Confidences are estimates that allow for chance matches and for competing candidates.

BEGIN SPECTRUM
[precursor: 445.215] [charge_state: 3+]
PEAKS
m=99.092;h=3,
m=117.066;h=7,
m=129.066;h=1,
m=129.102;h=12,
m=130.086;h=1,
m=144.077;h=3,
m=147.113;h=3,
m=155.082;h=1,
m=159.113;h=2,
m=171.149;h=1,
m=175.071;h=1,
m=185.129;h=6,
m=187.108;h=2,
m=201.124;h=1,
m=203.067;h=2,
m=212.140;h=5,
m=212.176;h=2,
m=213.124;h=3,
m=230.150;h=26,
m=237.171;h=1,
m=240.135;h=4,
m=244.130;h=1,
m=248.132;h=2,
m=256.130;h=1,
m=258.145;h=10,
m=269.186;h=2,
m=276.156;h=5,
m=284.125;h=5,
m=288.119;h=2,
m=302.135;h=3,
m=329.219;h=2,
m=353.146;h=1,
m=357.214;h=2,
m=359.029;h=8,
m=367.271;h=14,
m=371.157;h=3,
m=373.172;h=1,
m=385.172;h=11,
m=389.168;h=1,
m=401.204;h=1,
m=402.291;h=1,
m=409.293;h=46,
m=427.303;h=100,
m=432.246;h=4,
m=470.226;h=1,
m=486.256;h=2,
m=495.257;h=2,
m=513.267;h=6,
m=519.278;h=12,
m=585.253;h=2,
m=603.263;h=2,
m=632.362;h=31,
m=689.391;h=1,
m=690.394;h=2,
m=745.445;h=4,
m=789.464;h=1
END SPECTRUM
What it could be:
* KEDN[Deamidated]PKDMVEK, probability 0.99
Modifications: deamidation on N4
Chemical formula: C55H92N14O22S
Matched intensity: 19%
Backbone bonds with an ion: 5 of 10
Observed mass: 1332.623 Da
Annotation: 129.102 [y1-H2O], 130.086 [y1-NH3], 147.113 [y1], 230.150 [a2], 240.135 [b2-H2O], 258.145 [b2], 276.156 [y2], 284.125 [b5-H2O++], 357.214 [y3-H2O], 373.172 [b3], 585.253 [b5]

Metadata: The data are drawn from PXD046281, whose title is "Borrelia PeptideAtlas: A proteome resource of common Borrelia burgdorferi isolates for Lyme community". Taxonomy: Borreliella burgdorferi. Conditions of this sample: run type: fraction series; strain: B31-5A4; extract: total proteome, high pH reversed-phase fractionation; fraction: fraction 9.